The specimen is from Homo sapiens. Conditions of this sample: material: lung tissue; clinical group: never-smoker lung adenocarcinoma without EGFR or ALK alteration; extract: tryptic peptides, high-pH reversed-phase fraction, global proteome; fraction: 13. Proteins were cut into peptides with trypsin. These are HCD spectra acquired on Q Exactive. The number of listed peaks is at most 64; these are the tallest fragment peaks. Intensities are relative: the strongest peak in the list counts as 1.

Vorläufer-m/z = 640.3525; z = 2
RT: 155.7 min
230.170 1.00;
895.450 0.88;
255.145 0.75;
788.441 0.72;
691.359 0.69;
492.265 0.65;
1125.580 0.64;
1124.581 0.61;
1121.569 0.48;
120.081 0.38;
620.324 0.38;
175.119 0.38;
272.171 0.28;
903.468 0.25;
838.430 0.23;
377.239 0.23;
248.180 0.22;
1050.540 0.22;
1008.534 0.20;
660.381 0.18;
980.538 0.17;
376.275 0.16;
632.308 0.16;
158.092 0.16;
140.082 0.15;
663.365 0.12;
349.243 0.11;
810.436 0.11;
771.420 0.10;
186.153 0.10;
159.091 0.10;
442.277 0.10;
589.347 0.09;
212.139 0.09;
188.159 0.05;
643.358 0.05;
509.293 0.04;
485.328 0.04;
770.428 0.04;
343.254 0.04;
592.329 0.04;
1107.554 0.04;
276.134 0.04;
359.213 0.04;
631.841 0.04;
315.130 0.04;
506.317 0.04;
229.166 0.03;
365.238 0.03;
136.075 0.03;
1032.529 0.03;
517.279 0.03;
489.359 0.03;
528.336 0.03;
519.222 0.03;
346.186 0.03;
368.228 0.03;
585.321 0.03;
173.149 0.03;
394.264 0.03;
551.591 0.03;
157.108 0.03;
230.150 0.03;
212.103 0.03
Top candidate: [TMT6plex]-FDQAFGLPR [very high, 99%]
Modifications: a TMT 6/10/11-plex tag on the N-terminus
Elemental formula: C57[13C]4H91N14[15N]O15
Precursor mass error: -1.5 ppm
Cleavages seen: 8 of 8
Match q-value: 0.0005
Protein: Heat shock protein beta-1 (HSPB1, P04792)
Species: Homo sapiens
Residues the ladder does not order: none
Matched peaks:
120.081,imm. F
157.108,y1-H2O
158.092,y1-NH3
175.119,y1
230.170,whole tag
255.145,y2-NH3
272.171,y2
276.134,int(AFG)
315.130,int(DQA)
349.243,a1
368.228,y3-NH3
377.239,b1
442.277,y4
492.265,b2
589.347,y5
592.329,a3
620.324,b3
631.841,parent-NH3++
643.358,y6-NH3
660.381,y6
663.365,a4
691.359,b4
771.420,y7-NH3
788.441,y7
810.436,a5
838.430,b5
895.450,b6
903.468,y8
980.538,a7
1008.534,b7